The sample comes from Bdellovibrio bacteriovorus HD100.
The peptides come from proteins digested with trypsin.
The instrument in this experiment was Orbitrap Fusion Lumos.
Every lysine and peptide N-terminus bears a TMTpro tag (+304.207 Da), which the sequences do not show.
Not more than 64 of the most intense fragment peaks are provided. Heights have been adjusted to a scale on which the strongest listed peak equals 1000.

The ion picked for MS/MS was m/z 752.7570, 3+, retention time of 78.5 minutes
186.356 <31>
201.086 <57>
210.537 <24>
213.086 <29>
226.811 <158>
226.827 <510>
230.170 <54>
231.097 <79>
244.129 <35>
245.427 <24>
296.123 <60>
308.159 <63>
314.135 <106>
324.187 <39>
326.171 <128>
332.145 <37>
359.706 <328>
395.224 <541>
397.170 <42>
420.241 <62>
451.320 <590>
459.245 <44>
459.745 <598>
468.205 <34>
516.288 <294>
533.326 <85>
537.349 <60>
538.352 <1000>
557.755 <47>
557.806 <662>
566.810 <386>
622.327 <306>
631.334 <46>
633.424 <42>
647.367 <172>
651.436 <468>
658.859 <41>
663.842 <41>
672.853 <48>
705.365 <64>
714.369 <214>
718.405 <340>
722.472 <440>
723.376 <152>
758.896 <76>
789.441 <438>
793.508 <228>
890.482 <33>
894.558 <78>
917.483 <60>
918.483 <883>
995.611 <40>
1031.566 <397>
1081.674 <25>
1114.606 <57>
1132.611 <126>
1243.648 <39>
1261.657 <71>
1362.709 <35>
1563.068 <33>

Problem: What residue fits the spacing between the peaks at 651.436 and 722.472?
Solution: Delta = 71.036; match: alanine (A) (residue mass 71.037).

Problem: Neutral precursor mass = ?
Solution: 2255.249 Da [(m/z − 1.00728) × 3].

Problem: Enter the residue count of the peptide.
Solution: The peptide has 16 residues.

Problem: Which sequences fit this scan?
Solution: DLNAAELTETTAALSK (prob. 0.99)

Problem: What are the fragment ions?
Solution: [(201.086, "AE internal"), (213.086, "TE-H2O internal"), (231.097, "TE internal"), (244.129, "TAA internal"), (314.135, "TET-H2O internal"), (332.145, "TET internal"), (420.241, "b1"), (451.320, "y1"), (533.326, "b2"), (538.352, "y2"), (633.424, "y3-H2O"), (647.367, "b3"), (651.436, "y3"), (718.405, "b4"), (722.472, "y4"), (789.441, "b5"), (793.508, "y5"), (894.558, "y6"), (918.483, "b6"), (995.611, "y7"), (1031.566, "b7"), (1114.606, "b8-H2O"), (1132.611, "b8"), (1243.648, "b9-H2O"), (1261.657, "b9"), (1362.709, "b10")]

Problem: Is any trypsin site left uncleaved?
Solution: No, none.

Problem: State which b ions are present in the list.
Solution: b1, b2, b3, b4, b5, b6, b7, b8, b9 and b10.

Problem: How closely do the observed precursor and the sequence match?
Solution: The computed m/z is 752.7575; the error is therefore -0.6 ppm.

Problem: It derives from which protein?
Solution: DUF4142 domain-containing protein (Bd0172, Q6MRB8), residues 149 to 164.